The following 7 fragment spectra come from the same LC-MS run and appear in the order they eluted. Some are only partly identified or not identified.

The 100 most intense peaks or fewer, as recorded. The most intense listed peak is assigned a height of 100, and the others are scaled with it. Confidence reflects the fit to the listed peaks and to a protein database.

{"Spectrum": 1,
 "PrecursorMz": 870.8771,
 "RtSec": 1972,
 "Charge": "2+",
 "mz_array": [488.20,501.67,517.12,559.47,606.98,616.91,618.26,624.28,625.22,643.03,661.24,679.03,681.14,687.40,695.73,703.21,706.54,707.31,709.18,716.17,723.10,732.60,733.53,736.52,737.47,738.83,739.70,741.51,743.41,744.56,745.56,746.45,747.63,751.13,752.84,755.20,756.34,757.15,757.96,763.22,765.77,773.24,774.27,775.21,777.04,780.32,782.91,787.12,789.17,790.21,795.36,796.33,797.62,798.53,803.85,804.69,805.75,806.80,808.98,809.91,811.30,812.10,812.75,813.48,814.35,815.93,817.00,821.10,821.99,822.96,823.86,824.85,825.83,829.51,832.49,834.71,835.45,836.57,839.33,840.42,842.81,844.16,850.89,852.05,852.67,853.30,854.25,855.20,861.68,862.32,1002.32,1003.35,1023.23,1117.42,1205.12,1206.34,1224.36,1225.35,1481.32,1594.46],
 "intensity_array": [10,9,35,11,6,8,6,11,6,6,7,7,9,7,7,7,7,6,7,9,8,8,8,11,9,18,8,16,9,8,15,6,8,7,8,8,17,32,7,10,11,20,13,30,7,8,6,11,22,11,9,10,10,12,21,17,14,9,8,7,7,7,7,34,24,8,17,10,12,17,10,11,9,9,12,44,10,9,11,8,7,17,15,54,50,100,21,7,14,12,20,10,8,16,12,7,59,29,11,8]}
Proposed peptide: YSEEDDRQSNPC[+57.0215]IK
Estimated probability: 99%
Chemical formula: C70H109N21O29S; Calculated mass: 1739.7421 Da; Bonds covered: 7 of 13; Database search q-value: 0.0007
What each peak is:
501.67,y8 2+
517.12,y4
681.14,y11 2+
861.68,precursor-H2O 2+
1002.32,y8
1003.35,y8 isotope
1023.23,b8
1117.42,y9
1224.36,b10
1225.35,b10 isotope
1481.32,b12
1594.46,b13

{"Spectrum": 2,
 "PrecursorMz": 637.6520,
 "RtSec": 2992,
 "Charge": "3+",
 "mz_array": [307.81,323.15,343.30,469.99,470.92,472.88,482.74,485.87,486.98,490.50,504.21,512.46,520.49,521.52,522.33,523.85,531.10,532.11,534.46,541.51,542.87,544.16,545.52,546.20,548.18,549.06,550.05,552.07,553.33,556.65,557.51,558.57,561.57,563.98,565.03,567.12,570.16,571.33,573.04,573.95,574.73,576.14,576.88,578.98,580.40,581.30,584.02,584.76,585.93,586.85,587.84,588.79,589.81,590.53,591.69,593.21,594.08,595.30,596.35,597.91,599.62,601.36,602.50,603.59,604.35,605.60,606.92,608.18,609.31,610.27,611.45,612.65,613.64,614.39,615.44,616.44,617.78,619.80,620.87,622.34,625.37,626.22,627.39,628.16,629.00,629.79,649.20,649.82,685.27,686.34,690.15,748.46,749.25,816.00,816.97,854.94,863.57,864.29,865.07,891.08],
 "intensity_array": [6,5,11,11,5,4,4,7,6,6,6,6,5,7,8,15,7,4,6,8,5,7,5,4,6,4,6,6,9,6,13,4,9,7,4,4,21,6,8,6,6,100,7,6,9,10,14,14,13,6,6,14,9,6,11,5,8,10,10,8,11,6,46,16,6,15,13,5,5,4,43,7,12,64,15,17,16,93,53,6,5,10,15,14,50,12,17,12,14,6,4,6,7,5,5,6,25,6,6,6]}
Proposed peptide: ANPPKEPPTYMAPVENR
Estimated probability: 80%
Lower-ranked matches: none of these (20%)
What each peak is:
343.30,y6 2+
576.14,y15 3+
614.39,y5
615.44,y5 isotope
629.00,y11-H2O 2+
649.20,b12 2+
685.27,y6
686.34,y6 isotope
863.57,y15 2+

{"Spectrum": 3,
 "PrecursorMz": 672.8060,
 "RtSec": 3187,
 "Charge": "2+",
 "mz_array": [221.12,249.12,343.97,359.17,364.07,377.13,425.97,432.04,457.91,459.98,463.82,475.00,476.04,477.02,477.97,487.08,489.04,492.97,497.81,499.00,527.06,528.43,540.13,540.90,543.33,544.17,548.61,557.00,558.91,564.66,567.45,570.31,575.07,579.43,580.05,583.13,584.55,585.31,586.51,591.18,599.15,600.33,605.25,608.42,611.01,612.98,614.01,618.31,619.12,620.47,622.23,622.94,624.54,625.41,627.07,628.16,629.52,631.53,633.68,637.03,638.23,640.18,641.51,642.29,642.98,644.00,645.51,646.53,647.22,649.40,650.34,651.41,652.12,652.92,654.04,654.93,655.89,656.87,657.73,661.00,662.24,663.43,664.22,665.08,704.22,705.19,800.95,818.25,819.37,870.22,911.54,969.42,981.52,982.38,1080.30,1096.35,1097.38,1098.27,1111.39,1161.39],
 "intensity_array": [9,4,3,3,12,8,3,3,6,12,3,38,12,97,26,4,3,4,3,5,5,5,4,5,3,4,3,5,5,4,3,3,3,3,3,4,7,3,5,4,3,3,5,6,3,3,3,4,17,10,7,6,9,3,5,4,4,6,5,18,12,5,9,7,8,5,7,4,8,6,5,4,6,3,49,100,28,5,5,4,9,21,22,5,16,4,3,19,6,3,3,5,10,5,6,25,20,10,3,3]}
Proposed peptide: TFDYNGGNVETK
Estimated probability: 99%
Chemical formula: C58H85N15O22; Calculated mass: 1343.5994 Da; Bonds covered: 7 of 11; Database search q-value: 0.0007
What each peak is:
221.12,a2
249.12,b2
364.07,b3
377.13,y3
527.06,b4
647.22,y6
704.22,y7
705.19,y7 isotope
818.25,y8
819.37,y8 isotope
981.52,y9
982.38,y9 isotope
1080.30,b10-NH3
1096.35,y10
1097.38,b10
1098.27,b10 isotope

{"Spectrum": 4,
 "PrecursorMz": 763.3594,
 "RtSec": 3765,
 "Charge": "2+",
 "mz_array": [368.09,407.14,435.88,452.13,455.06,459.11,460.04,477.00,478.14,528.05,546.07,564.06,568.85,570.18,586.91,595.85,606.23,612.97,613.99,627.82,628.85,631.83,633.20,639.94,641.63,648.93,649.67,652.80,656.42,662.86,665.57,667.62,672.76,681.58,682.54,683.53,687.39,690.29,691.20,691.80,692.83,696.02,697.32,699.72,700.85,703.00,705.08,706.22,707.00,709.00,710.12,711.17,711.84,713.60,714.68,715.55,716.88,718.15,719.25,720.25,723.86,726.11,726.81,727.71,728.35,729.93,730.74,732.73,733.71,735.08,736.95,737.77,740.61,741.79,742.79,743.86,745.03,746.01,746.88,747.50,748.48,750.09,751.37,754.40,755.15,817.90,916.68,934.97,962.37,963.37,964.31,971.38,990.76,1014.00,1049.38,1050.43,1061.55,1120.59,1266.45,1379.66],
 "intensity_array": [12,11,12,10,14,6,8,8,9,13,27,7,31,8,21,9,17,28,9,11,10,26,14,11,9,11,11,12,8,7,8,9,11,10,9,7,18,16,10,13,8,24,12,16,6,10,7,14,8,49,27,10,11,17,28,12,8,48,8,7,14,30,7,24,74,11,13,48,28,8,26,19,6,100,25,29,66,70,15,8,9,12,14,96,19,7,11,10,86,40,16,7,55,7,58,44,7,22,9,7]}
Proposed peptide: GSC[+57.0215]TASPC[+57.0215]VGAAFLK
Estimated probability: 99%
Chemical formula: C64H104N18O21S2; Calculated mass: 1524.7065 Da; Bonds covered: 9 of 14; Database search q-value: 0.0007
What each peak is:
407.14,y3
459.11,b5-H2O
477.00,b5
478.14,y4
546.07,b6-H2O
564.06,b6
606.23,y6
735.08,y14 2+
754.40,precursor-H2O 2+
962.37,y9
963.37,y9 isotope
1049.38,y10
1050.43,y10 isotope
1120.59,y11
1266.45,b13
1379.66,b14

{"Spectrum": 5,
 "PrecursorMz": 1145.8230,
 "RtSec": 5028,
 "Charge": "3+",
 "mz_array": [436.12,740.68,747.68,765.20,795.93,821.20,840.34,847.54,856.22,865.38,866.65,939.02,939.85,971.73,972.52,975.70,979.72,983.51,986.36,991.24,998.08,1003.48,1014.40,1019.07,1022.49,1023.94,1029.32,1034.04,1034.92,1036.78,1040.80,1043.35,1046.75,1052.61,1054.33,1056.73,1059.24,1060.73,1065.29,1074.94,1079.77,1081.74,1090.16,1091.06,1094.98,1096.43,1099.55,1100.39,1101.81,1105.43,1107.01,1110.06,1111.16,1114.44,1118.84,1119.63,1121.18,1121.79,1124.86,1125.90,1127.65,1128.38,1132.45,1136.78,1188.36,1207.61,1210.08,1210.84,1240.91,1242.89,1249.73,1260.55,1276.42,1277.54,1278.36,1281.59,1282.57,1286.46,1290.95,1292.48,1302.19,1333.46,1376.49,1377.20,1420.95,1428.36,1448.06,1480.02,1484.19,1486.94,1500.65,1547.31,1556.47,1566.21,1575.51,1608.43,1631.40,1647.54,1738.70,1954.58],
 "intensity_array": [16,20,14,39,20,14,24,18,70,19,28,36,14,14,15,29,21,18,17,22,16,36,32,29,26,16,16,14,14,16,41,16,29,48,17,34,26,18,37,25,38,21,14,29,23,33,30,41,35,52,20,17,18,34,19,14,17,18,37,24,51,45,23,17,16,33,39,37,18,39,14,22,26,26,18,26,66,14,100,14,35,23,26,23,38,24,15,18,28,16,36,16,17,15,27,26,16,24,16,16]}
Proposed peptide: RVEAPESAIEC[+57.0215]EEVVEDTNM[+15.9949]QFPYC[+57.0215]C[+57.0215]TR
Estimated probability: 90%
Chemical formula: C141H219N39O53S4; Calculated mass: 3434.4523 Da; Bonds covered: 7 of 27; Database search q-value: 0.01
What each peak is:
436.12,y3
840.34,b8
856.22,y6
986.36,y7-NH3
1003.48,y7
1022.49,b18 2+
1079.77,b19 2+
1260.55,y9-H2O
1281.59,b22-H2O 2+
1290.95,b22 2+
1420.95,b24 2+
1500.65,b13 or b25 2+
1631.40,b27 2+ or y27-H2O 2+

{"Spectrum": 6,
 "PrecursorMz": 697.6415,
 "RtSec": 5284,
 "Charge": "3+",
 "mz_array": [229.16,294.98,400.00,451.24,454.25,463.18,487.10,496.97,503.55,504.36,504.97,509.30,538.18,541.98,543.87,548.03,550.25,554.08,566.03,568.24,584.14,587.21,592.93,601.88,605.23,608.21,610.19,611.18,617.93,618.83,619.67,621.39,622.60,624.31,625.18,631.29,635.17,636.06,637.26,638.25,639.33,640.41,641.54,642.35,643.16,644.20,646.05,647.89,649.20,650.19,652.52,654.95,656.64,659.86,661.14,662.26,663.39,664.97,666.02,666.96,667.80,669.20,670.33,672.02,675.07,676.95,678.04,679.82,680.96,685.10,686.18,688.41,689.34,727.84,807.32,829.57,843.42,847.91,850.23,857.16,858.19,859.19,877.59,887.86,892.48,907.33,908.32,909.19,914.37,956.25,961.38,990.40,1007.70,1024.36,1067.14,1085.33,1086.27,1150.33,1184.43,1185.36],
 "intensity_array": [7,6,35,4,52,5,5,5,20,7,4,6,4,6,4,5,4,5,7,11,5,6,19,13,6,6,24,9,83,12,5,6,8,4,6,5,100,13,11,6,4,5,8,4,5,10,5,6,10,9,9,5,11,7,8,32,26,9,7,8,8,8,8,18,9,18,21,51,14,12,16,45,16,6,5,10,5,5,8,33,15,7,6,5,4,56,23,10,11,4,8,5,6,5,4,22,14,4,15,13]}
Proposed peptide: GDDDYAGYVEVPLSFC[+57.0215]QR
Estimated probability: 90%
Chemical formula: C91H131N23O32S; Calculated mass: 2089.9051 Da; Bonds covered: 9 of 17; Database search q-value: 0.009
What each peak is:
454.25,y7 2+
463.18,y3
566.03,b5
568.24,y9 2+
592.93,b11 2+
610.19,y4
611.18,y4 isotope
617.93,y10 2+
641.54,b12 2+
727.84,y12 2+
857.16,b8
858.19,b8 isotope
907.33,y7
908.32,y7 isotope
956.25,b9
1085.33,b10
1086.27,b10 isotope
1184.43,b11
1185.36,b11 isotope

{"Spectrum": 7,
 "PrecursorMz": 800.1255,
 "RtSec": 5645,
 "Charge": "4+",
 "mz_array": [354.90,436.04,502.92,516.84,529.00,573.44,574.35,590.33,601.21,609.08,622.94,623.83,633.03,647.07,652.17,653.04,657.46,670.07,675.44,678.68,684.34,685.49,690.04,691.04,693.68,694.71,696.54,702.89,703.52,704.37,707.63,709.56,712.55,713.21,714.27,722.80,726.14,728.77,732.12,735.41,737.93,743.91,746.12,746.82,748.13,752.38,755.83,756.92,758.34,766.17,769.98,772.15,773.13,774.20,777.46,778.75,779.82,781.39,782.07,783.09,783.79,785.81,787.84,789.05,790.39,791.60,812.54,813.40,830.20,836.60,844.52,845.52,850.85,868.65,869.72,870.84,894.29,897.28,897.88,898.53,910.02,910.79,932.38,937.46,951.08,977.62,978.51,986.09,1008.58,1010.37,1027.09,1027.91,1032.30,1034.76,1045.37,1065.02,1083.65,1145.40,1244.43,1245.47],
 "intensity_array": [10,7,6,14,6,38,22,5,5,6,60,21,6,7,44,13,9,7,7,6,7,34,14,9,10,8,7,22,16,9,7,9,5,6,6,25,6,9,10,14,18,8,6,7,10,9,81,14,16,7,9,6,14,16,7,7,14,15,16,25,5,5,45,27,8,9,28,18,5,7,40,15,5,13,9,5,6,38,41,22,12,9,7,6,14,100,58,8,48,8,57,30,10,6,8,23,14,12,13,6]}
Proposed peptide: RPAGDC[+57.0215]DPYLVC[+57.0215]GLLMDTC[+57.0215]LGSVGSGGGGKK
Estimated probability: 99%
Chemical formula: C132H217N39O45S4; Calculated mass: 3196.4774 Da; Bonds covered: 9 of 30; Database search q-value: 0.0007
What each peak is:
516.84,b9 2+
573.44,b10 2+
590.33,y7
622.94,b11 2+
652.17,y20 3+
657.46,b6
685.49,y21 3+
702.89,b12 2+
755.83,y16 2+
787.84,b14 2+
812.54,y17 2+
844.52,b15 2+
897.88,y19 2+
910.02,b16 2+
977.62,y20 2+
1027.09,y21 2+
1032.30,b9
1083.65,y22 2+
1244.43,b11
1245.47,b11 isotope

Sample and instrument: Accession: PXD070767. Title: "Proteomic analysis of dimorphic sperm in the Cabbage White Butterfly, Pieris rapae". The sample was prepared from Pieris rapae rapae. Recorded for this sample: health: wild-caught adult male. The digesting enzyme was trypsin. Acquired on Orbitrap Fusion Lumos with CID. Fragments were measured at unit resolution, so match them within 0.5 m/z.